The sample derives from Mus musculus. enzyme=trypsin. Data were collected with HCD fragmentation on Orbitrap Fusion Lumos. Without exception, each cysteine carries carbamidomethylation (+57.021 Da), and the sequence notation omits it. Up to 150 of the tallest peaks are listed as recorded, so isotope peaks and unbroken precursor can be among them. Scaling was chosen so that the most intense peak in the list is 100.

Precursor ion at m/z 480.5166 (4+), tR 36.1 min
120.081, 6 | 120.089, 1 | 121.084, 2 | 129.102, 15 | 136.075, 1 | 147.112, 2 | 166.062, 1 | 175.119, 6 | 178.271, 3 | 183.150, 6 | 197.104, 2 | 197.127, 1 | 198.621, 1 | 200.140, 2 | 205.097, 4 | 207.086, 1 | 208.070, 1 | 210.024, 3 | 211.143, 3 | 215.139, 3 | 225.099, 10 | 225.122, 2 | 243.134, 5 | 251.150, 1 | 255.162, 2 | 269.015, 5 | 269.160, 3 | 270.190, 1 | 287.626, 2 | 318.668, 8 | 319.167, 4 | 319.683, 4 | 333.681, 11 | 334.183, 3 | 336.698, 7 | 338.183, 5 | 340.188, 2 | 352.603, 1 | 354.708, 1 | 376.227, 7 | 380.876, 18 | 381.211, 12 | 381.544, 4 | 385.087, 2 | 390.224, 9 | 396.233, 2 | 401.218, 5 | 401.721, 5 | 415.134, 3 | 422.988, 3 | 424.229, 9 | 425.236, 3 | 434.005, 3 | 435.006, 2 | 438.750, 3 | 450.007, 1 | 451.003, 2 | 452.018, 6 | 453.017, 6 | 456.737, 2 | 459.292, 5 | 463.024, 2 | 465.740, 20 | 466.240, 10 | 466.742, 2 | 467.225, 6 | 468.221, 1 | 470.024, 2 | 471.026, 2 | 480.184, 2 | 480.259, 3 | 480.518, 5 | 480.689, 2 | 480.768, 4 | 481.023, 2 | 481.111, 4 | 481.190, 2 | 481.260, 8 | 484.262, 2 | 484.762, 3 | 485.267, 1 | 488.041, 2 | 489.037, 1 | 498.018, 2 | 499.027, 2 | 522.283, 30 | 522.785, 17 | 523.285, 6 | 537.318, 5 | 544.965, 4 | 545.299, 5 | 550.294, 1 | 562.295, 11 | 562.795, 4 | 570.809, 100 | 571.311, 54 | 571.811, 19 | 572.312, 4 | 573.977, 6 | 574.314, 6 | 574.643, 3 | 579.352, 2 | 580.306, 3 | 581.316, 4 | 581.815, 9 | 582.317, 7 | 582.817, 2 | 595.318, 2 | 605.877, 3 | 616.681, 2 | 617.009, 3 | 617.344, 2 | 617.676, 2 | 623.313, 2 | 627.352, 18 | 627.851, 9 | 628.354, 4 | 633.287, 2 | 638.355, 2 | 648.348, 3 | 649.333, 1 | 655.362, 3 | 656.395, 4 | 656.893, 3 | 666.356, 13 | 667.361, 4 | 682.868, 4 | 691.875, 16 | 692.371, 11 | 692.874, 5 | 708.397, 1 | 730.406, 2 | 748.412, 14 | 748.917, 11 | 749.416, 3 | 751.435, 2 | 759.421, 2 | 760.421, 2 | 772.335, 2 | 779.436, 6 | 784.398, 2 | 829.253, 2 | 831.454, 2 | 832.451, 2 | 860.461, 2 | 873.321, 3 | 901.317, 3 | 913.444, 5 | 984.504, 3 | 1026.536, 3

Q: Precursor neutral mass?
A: (m/z − 1.00728) × 4 = 1918.037 Da.

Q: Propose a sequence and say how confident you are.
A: AKSHLELPLEENLNRR - 0.99

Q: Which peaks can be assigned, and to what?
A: 175.12 y1, 336.70 y5 2+, 401.22 y6 2+, 465.74 y7 2+, 522.28 y8 2+, 570.81 y9 2+, 380.88 y9 3+, 627.35 y10 2+, 691.88 y11 2+, 748.41 y12 2+, 544.97 y13 3+, 860.46 y14 2+, 573.98 y14 3+, 200.14 b2, 424.23 b4, 537.32 b5, 269.16 b5 2+, 666.36 b6, 333.68 b6 2+, 779.44 b7, 390.22 b7 2+, 438.75 b8 2+, 655.36 y5-NH3, 784.40 y6-NH3, 913.44 y7-NH3, 456.74 y7-H2O 2+, 1026.54 y8-NH3, 562.30 y9-NH3 2+, 682.87 y11-H2O 2+, 648.35 b6-H2O, 649.33 b6-NH3, 396.23 a4, 480.52 p 4+, 183.15 internal-LP-CO, 197.10 internal-SH-CO, 207.09 internal-SH-H2O, 211.14 internal-LP, 215.14 internal-LE-CO, 225.10 internal-SH, 225.12 internal-LE-H2O, 243.13 internal-LE, 251.15 internal-HL, 338.18 internal-SHL, 340.19 internal-ELP, 467.23 internal-SHLE, 334.18 b6 2+ 13C, 381.21 y9 3+ 13C, 381.54 y9 3+ 13C2, 401.72 y6 2+ 13C, 425.24 b4 13C, 466.24 y7 2+ 13C, 466.74 y7 2+ 13C2, 480.77 p 4+ 13C, 481.02 p 4+ 13C2, 522.79 y8 2+ 13C, 523.29 y8 2+ 13C2, 545.30 y13 3+ 13C, 562.80 y9-NH3 2+ 13C, 571.31 y9 2+ 13C, 571.81 y9 2+ 13C2, 572.31 y9 2+ 13C3, 574.31 y14 3+ 13C, 627.85 y10 2+ 13C, 628.35 y10 2+ 13C2, 667.36 b6 13C, 692.37 y11 2+ 13C, 692.87 y11 2+ 13C2, 748.92 y12 2+ 13C, 749.42 y12 2+ 13C2